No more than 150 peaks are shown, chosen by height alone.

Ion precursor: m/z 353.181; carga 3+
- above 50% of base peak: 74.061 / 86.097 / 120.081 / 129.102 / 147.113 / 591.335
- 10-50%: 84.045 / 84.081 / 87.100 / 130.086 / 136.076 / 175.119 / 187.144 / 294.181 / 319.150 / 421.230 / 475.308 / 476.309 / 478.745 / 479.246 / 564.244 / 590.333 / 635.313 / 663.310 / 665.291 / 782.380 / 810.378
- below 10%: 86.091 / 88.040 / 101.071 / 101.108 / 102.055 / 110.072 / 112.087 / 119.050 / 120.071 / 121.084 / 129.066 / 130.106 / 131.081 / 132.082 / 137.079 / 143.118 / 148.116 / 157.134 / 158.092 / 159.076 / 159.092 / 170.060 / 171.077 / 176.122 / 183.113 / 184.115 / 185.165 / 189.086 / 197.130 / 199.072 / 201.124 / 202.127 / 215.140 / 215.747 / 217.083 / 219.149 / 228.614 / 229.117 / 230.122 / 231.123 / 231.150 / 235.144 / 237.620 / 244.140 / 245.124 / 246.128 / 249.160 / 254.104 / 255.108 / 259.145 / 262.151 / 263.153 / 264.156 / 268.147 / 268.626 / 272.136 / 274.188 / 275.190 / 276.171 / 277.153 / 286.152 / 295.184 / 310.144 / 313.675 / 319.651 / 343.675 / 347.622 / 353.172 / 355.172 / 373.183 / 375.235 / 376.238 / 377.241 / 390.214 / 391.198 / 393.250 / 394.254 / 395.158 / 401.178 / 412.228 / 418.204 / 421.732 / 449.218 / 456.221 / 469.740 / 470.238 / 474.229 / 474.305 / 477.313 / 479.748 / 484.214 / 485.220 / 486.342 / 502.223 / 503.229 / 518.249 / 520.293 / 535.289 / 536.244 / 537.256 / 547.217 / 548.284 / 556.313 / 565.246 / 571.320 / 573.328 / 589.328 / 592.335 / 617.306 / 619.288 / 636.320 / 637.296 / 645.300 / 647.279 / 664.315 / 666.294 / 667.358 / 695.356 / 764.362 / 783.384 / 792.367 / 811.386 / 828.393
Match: TDREYVFK
Chance of being right: 99%
Chemical formula: C48H72N12O15 | Bond coverage: 7 of 7 | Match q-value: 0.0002 | Protein: Putative lipoprotein (PBR_0087, D8DXQ4) | Location: 456-463 | Measured neutral mass: 1056.521 Da | Residues whose order the peaks leave open: none
Assignments: 147.11 [y(1) +K] | 74.06 [y(1)^2] | 294.18 [y(2) +F] | 393.25 [y(3) +V] | 197.13 [y(3)^2] | 556.31 [y(4) +Y] | 421.23 [y(6)^2 +RE] | 478.75 [y(7)^2 +D] | 217.08 [b(2) +TD] | 373.18 [b(3) +R] | 502.22 [b(4) +E] | 665.29 [b(5) +Y] | 764.36 [b(6) +V] | 456.22 [b(7)^2 +F] | 129.10 [y(1)-18] | 130.09 [y(1)-17] | 276.17 [y(2)-18] | 277.15 [y(2)-17] | 412.23 [y(6)-18^2] | 469.74 [y(7)-18^2] | 199.07 [b(2)-18] | 355.17 [b(3)-18] | 484.21 [b(4)-18] | 647.28 [b(5)-18] | 189.09 [a(2)] | 474.23 [a(4)] | 637.30 [a(5)] | 401.18 [int. DRE] | 449.22 [int. REY] | 548.28 [int. REYV] | 564.24 [int. DREY] | 84.05 [E-18 immonium] | 84.08 [K-17 immonium] | 88.04 [D immonium] | 101.11 [K immonium] | 102.06 [E immonium] | 112.09 [R-17 immonium] | 120.08 [F immonium] | 136.08 [Y immonium] | 121.08 [F immonium isotope] | 130.11 [y(1)-18 isotope] | 137.08 [Y immonium isotope] | 148.12 [y(1) isotope] | 295.18 [y(2) isotope] | 394.25 [y(3) isotope] | 421.73 [y(6)^2 isotope] | 470.24 [y(7)-18^2 isotope] | 479.25 [y(7)^2 isotope] | 479.75 [y(7)^2 2nd isotope] | 485.22 [b(4)-18 isotope] | 503.23 [b(4) isotope] | 565.25 [int. DREY isotope] | 666.29 [b(5) isotope]

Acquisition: The biological material was derived from Segatella baroniae B14. Prevotella bryantii B14 was grown anaerobically with or without monensin (ethanol vehicle control) and sampled over 72 h for label-free proteomics. The design compares monensin-treated and control cultures across time points, with triplicate cultures. Sample details: strain: B14; material: cells; medium: M2-B. The protease here was trypsin. Which instrument and fragmentation? Q Exactive HF and HCD.